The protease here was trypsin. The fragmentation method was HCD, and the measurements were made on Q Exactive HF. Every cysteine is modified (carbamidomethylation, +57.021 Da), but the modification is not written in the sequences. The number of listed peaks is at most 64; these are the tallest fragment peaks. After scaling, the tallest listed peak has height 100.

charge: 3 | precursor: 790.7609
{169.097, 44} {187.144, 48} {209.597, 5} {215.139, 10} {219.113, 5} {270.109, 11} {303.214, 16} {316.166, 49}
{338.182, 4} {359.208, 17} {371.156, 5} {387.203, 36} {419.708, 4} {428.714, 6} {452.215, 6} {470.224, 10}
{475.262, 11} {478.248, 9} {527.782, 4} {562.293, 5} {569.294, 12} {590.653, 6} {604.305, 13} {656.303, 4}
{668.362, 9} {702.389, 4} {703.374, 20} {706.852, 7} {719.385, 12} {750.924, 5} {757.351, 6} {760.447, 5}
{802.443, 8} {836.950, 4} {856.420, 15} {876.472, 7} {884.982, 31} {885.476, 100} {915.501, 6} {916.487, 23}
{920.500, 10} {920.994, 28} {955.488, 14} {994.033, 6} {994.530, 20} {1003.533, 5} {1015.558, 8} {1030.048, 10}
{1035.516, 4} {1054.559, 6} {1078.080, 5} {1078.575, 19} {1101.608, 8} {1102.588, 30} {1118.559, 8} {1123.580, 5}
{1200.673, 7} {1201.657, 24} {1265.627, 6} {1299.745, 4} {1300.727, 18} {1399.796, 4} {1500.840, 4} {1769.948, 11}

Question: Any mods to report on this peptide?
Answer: Modified: yes (deamidation on N21).

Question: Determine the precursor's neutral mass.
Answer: It comes to 2369.261 Da, via (m/z − 1.00728) × 3.

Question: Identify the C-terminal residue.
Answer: K = lysine.

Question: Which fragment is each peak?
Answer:
| m/z | ion |
|---|---|
| 303.214 | y2+ |
| 475.262 | y4+ |
| 604.305 | y5+ |
| 703.374 | y6+ |
| 802.443 | y7+ |
| 916.487 | y8+ |
| 1015.558 | y9+ |
| 1102.588 | y10+ |
| 1201.657 | y11+ |
| 1300.727 | y12+ |
| 1399.796 | y13+ |
| 1500.840 | y14+ |
| 750.924 | y14++ |
| 836.950 | y16++ |
| 1769.948 | y17+ |
| 885.476 | y17++ |
| 920.994 | y18++ |
| 994.530 | y19++ |
| 1030.048 | y20++ |
| 1078.575 | y21++ |
| 719.385 | y21+++ |
| 215.139 | b2+ |
| 876.472 | y17-H2O++ |
| 187.144 | a2+ |
| 169.097 | internal PA |
| 219.113 | internal AF |
| 270.109 | internal PGD |
| 316.166 | internal PAF |
| 371.156 | internal PGDT |
| 387.203 | internal PAFA |
| 470.224 | internal PGDTV |
| 569.294 | internal PGDTVV |

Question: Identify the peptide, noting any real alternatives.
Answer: TIPAFAPGDTVVVSVNVVEGN[Deamidated]RK
Confidence: almost certain, 98%
Other contenders: none